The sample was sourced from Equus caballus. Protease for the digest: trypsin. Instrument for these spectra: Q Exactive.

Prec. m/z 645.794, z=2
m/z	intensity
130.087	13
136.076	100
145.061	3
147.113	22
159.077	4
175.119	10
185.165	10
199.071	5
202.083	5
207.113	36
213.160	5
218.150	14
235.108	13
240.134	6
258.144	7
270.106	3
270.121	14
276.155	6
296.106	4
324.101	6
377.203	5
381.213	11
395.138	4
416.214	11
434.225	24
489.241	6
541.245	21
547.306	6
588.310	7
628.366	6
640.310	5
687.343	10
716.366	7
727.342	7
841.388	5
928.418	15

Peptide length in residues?
A total of 11 residues.

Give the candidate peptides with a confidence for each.
YAQSNSVC(+57.02)YAK (confident)

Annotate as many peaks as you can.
[(147.113, "y1"), (218.150, "y2"), (381.213, "y3"), (541.245, "y4"), (640.310, "y5"), (727.342, "y6"), (841.388, "y7"), (928.418, "y8"), (235.108, "b2"), (130.087, "y1-NH3"), (207.113, "a2"), (202.083, "internal SN"), (296.106, "internal C(+57.02)Y-CO"), (324.101, "internal C(+57.02)Y"), (395.138, "internal C(+57.02)YA"), (136.076, "Y immonium")]

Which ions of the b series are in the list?
b2.

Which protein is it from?
Bifunctional purine biosynthesis protein ATIC (ATIC, F7C555), residues 427 to 437; number of other genes with the same peptide: 1.

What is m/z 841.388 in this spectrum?
The peak at m/z 841.388 is y7: the last 7 residues (NSVCYAK), charge 1+.

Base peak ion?
The peak at m/z 136.076 comes from Y immonium, that is, the immonium ion of tyrosine.